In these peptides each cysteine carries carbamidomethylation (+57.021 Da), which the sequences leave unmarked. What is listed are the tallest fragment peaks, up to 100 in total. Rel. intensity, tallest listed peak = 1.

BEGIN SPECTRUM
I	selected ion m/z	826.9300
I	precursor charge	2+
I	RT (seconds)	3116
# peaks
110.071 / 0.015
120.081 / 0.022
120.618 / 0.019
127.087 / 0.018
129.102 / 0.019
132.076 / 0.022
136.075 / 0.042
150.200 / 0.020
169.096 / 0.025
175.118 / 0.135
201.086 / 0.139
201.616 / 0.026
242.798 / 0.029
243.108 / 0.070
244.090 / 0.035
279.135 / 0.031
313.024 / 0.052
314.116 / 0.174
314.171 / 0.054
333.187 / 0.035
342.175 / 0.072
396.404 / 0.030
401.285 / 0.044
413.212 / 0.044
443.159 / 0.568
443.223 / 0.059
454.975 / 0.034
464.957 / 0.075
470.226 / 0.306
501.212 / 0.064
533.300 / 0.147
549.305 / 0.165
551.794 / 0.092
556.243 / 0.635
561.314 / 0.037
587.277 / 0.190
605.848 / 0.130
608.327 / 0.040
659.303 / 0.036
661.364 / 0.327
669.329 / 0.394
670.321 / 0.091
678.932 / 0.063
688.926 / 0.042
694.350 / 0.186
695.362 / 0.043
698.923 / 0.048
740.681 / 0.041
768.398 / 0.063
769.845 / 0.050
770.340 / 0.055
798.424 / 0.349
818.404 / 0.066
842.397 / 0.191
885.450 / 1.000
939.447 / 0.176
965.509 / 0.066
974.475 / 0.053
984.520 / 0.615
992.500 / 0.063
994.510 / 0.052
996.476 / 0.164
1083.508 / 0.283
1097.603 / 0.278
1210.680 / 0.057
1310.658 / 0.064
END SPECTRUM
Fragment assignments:
175.12,y(1)
333.19,y(3)
533.30,y(5)
661.36,y(7)
798.42,y(8)
885.45,y(9)
443.22,y(9)^2
984.52,y(10)
1097.60,y(11)
549.31,y(11)^2
1210.68,y(12)
605.85,y(12)^2
314.12,b(3)
443.16,b(4)
556.24,b(5)
669.33,b(6)
768.40,b(7)
974.48,b(9)-H2O
818.40,precursor-NH3^2
201.09,internal AE
314.17,internal AEL
110.07,immonium H
Peptide: [Gln->pyro-Glu]-QMAELLVSHGASLSAR (highly likely)
Mods: cyclisation to pyroglutamate on the N-terminus | Formula: C70H117N21O23S | Share of listed intensity explained: 63% | Bond coverage: 10 of 15 | Protein match: Protein phosphatase 1 regulatory inhibitor subunit 16B (PPP1R16B, Q96T49)

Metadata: The sample was prepared from Homo sapiens. Acquired with HCD fragmentation.